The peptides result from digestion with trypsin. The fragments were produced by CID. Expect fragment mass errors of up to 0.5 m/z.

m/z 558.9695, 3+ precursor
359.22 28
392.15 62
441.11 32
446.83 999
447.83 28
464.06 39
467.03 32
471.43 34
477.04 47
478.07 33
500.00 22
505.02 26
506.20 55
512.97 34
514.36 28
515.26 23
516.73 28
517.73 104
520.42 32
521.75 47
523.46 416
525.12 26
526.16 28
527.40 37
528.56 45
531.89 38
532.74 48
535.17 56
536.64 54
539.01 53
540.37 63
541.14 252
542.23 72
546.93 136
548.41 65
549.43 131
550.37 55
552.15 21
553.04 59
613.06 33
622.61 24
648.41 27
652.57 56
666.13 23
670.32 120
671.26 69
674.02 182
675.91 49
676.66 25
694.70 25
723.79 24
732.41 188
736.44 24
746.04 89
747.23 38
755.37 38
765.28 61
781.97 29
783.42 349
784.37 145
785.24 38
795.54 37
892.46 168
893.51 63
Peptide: ALADEIGIPFLETSAK - likely / ALADELGIPFLETSAK - long shot
Measured neutral mass: 1673.887 Da
Explained peaks, assuming the first:
y8^2+	446.83
b8	783.42
y8	892.46
b8 isotope	784.37
b7	670.32
y14^2+	746.04
b7 isotope	671.26
y8 isotope	893.51
y5	535.17
y7	795.54
y6	648.41